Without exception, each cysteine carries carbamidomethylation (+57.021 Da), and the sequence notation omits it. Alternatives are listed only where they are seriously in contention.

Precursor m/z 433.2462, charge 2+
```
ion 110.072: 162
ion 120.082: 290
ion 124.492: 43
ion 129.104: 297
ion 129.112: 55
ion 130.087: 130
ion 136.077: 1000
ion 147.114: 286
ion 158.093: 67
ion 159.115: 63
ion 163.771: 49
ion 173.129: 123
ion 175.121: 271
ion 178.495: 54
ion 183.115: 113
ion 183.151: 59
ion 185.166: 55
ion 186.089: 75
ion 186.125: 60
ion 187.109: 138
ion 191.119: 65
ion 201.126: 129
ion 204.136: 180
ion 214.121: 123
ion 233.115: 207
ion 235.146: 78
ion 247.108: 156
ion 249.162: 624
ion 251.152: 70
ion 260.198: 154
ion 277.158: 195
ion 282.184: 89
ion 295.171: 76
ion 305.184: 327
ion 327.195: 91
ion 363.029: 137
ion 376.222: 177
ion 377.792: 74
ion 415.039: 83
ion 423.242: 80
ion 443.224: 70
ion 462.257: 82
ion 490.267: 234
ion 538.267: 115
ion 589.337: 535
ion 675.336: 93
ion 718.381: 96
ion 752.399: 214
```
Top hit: LYVNATGK
Assignment confidence: firm
Modifications: none; Formula: C39H64N10O12; Calculated mass: 864.4705 Da; Precursor mass error: +8.5 ppm; Intensity explained: 60%; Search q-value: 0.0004; Order not shown by the fragments: none
Annotated peaks: 129.104 is y1-H2O; 130.087 is y1-NH3; 136.077 is imm Y; 147.114 is y1; 158.093 is int. NA-CO; 186.089 is int. NA; 186.125 is y2-H2O; 187.109 is y2-NH3; 204.136 is y2; 214.121 is int. VN; 249.162 is a2; 277.158 is b2; 295.171 is y6^2+; 305.184 is y3; 376.222 is b3; 490.267 is b4; 589.337 is y6; 752.399 is y7

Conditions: Proteolytic enzyme: trypsin. Which instrument and fragmentation? Orbitrap Fusion Lumos and HCD.